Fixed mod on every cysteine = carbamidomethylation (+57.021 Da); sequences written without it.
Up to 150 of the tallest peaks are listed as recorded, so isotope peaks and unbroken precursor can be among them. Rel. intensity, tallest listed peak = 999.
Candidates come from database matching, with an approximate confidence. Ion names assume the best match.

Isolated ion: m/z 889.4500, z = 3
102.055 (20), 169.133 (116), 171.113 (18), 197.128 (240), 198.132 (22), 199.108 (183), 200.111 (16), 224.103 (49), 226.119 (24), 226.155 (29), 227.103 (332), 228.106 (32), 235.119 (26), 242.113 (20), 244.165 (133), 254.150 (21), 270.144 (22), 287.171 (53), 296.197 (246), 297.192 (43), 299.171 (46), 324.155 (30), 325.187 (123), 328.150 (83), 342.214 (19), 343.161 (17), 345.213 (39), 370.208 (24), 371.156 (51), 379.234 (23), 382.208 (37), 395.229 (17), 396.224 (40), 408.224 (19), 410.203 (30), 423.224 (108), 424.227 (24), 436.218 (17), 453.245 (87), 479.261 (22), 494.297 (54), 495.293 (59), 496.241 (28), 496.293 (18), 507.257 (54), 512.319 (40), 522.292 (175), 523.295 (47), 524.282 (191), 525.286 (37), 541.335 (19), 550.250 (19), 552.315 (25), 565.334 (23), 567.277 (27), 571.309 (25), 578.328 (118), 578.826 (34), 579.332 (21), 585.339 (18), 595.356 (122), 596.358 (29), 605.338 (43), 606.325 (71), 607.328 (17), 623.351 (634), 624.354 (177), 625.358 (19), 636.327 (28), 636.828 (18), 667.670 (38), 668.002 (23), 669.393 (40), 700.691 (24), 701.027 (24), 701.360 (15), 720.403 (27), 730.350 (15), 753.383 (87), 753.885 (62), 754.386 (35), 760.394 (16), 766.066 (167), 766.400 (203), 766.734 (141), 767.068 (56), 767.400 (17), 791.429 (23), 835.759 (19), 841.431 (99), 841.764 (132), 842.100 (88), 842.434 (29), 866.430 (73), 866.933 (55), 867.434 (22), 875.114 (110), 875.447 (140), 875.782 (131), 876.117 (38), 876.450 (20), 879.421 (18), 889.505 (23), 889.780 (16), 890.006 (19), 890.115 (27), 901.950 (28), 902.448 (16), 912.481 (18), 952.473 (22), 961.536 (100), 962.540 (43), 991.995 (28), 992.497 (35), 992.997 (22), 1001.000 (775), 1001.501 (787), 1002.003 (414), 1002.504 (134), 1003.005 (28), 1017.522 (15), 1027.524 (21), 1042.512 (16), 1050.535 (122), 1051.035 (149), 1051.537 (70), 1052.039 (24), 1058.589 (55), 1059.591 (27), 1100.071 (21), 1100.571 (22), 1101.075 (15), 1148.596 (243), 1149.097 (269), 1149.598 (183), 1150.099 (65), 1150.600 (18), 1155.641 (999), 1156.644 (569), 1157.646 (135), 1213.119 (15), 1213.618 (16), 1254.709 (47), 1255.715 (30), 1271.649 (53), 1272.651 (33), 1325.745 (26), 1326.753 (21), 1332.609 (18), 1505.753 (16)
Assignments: {"244.165": "y2 +PK", "345.213": "y3 +T", "541.335": "y5 +PV", "669.393": "y6 +Q", "1271.649": "y12", "636.327": "y12++", "1505.753": "y14 +PH", "753.383": "y14++", "866.430": "y16++ +PE", "901.950": "y17++ +A", "952.473": "y18++ +T", "1001.000": "y19++ +P", "1050.535": "y20++ +V", "1100.071": "y21++ +V", "1148.596": "y22++ +P", "766.066": "y22+++", "1213.119": "y23++ +E", "841.431": "y24+++ +P", "242.113": "b2 +[+43.0058]-TP", "371.156": "b3 +E", "567.277": "b5 +PV", "226.155": "y2-H2O", "991.995": "y19-H2O++", "224.103": "b2-H2O", "343.161": "a3", "270.144": "int(PTA)", "296.197": "int(PVV)", "324.155": "int(PEP)", "325.187": "int(QPV)", "395.229": "int(PVTP)", "423.224": "int(PEPV)", "494.297": "int(PVVPT)", "496.241": "int(PTAPE)", "522.292": "int(PEPVV)", "565.334": "int(PVVPTA)", "102.055": "Imm-E", "424.227": "int(PEPV) isotope", "523.295": "int(PEPVV) isotope", "636.828": "y12++ isotope", "753.885": "y14++ isotope", "754.386": "y14++ 2nd isotope", "766.400": "y22+++ isotope", "766.734": "y22+++ 2nd isotope", "767.068": "y22+++ 3rd isotope", "841.764": "y24+++ isotope", "842.100": "y24+++ 2nd isotope", "842.434": "y24+++ 3rd isotope", "866.933": "y16++ isotope", "867.434": "y16++ 2nd isotope", "902.448": "y17++ isotope", "992.497": "y19-H2O++ isotope", "992.997": "y19-H2O++ 2nd isotope", "1001.501": "y19++ isotope", "1002.003": "y19++ 2nd isotope", "1002.504": "y19++ 3rd isotope", "1051.035": "y20++ isotope", "1051.537": "y20++ 2nd isotope", "1052.039": "y20++ 3rd isotope", "1100.571": "y21++ isotope", "1101.075": "y21++ 2nd isotope", "1149.097": "y22++ isotope", "1149.598": "y22++ 2nd isotope", "1150.099": "y22++ 3rd isotope", "1213.618": "y23++ isotope", "1272.651": "y12 isotope"}
Interpretation: [+43.0058]-TPEPVVPTAPEPHPTTSTDQPVTPK
Estimated confidence: secure, 99%
Also possible: nothing close
Modified residues: carbamylation on the N-terminus; Elemental formula: C117H184N30O41; Calculated monoisotopic mass: 2665.3235 Da; Error: +1.7 ppm; Intensity explained: 50%; Protein: Mediator of DNA damage checkpoint protein 1 (MDC1, Q14676); Order not fixed by the main ion series: P10-E11, P12-H13, P14-D19, P21-V22, P24-K25

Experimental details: Material from Homo sapiens was analysed. Experimental condition: material: cells; strain: 143B.TK- and its rho0 derivative (mixed); method: SILAC labelling, Q Exactive; silac mix: rho0 cells versus parental 143B.TK- cells. Proteolysis was carried out with trypsin. Fragmentation: HCD.